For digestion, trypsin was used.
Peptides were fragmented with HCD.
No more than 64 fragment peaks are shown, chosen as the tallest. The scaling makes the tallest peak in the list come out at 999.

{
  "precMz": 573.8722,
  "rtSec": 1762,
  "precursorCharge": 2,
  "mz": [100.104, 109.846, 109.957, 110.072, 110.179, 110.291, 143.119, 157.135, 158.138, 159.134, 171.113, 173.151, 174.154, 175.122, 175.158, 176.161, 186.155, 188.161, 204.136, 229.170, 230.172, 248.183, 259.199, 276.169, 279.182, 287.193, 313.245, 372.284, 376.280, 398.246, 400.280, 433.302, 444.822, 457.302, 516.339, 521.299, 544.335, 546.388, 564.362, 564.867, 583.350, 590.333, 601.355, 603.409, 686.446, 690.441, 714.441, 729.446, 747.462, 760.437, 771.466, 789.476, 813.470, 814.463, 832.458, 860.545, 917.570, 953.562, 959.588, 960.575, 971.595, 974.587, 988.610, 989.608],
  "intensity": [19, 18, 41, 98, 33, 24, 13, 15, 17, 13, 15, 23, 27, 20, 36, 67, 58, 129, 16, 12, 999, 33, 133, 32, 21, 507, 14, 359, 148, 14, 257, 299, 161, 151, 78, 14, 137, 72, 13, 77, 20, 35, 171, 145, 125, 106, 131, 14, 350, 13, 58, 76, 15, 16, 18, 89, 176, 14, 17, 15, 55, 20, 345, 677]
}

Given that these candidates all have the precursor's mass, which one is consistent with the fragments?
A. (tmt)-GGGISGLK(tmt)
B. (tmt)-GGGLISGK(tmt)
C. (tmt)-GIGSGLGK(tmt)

C; (tmt)-GIGSGLGK(tmt).

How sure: firm
Peak annotations: 143.119 int. IG-CO | 171.113 int. IG | 230.172 whole tag | 259.199 a1 | 287.193 b1 | 372.284 a2 | 376.280 y1 | 400.280 b2 | 433.302 y2 | 457.302 b3 | 516.339 a4 | 544.335 b4 | 546.388 y3 | 564.867 precursor-H2O++ | 583.350 b5-H2O | 601.355 b5 | 603.409 y4 | 686.446 a6 | 690.441 y5 | 714.441 b6 | 729.446 y6-H2O | 747.462 y6 | 771.466 b7 | 860.545 y7